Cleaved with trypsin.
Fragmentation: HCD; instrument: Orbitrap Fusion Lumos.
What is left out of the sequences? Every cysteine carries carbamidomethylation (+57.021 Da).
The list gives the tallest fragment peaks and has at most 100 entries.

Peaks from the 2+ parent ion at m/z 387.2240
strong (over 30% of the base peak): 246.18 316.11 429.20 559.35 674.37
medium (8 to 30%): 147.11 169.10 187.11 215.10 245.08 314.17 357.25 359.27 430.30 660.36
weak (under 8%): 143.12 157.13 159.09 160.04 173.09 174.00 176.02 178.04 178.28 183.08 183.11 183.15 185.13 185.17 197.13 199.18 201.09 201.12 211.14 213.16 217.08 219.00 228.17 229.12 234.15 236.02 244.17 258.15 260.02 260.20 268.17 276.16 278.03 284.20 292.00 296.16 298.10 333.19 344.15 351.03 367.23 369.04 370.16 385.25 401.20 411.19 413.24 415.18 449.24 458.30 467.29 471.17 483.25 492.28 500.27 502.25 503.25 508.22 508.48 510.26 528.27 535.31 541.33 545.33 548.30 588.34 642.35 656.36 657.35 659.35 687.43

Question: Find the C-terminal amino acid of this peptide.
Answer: Lysine (K)

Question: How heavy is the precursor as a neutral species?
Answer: From (m/z − 1.00728) × 2 we get 772.433 Da.

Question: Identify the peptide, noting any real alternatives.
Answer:
1. VDEALVK	99%

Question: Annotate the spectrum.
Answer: 674.37 [y6], 316.11 [DEA internal], 429.20 [DEAL internal], 559.35 [y5], 246.18 [y2], 147.11 [y1], 187.11 [a2], 430.30 [y4], 215.10 [b2], 245.08 [DE internal], 314.17 [EAL internal], 359.27 [y3], 541.33 [y5-18], 201.09 [EA internal], 528.27 [b5], 656.36 [y6-18], 157.13 [AL-28 internal], 415.18 [b4], 228.17 [y2-18], 296.16 [EAL-18 internal], 185.13 [AL internal], 344.15 [b3], 500.27 [a5], 185.17 [LV-28 internal], 217.08 [DE-28 internal], 413.24 [EALV internal], 298.10 [DEA-18 internal], 183.08 [EA-18 internal], 657.35 [y6-17], 284.20 [ALV internal], 213.16 [LV internal], 173.09 [EA-28 internal], 510.26 [b5-18]